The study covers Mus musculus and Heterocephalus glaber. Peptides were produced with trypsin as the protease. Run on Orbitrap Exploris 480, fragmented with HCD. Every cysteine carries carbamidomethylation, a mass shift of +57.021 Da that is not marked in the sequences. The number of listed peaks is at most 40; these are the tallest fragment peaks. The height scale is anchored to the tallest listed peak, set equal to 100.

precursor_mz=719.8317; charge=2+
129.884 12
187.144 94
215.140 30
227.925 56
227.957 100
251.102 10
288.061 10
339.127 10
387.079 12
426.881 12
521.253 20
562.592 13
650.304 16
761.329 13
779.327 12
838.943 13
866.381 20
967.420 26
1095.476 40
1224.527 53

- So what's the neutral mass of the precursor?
  1437.649 Da, calculated as (m/z − 1.00728) × 2.

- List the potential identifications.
  1. TLEGATSEEGTESK - secure, 99%

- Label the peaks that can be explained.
  521.253: y5 | 650.304: y6 | 779.327: y7 | 866.381: y8 | 967.420: y9 | 1095.476: y11 | 1224.527: y12 | 215.140: b2 | 761.329: y7-H2O | 187.144: a2